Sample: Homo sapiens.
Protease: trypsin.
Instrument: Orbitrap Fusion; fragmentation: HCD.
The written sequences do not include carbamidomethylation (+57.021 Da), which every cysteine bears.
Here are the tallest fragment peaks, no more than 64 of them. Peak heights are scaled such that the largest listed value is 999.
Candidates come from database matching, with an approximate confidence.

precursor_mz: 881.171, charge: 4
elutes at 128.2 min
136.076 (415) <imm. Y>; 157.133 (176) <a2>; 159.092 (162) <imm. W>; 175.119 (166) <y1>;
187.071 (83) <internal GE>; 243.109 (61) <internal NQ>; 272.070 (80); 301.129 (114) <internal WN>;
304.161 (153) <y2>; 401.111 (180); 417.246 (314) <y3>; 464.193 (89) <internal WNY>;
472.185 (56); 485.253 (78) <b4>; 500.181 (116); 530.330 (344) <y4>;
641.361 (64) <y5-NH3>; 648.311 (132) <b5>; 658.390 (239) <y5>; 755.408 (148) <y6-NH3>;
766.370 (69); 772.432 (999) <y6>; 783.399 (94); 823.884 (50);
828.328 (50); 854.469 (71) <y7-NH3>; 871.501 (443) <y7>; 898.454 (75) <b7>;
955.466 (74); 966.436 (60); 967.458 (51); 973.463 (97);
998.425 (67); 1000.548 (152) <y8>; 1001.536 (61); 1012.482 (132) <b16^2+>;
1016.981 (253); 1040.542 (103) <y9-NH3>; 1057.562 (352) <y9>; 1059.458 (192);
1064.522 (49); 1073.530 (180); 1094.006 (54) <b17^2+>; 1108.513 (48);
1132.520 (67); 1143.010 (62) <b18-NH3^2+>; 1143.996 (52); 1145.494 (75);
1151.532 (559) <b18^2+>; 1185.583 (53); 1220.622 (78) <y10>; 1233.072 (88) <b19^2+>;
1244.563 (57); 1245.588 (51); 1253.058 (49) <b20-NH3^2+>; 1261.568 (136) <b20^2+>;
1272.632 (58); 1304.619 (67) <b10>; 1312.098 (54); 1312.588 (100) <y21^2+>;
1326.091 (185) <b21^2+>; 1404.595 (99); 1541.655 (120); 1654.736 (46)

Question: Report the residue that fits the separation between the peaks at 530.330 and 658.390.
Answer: A gap of 128.060 fits glutamine (Q), residue mass 128.059.

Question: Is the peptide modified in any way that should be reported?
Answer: No, none.

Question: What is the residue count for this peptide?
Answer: It contains 28 residues.

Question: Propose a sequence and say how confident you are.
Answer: AIWNYIHCVFGIRYDDYDYGEVNQLLER
Match confidence: very strong, 99%

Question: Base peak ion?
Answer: The ion y6 accounts for m/z 772.432: the last 6 residues (NQLLER), charge 1+.

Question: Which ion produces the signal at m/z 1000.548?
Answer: Assignment for m/z 1000.548: y8, i.e. the last 8 residues (EVNQLLER), charge 1+.

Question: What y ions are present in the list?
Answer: y1, y2, y3, y4, y5, y6, y7, y8, y9, y10 and y21.

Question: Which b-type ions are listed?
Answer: b4, b5, b7, b10, b16, b17, b18, b19, b20 and b21.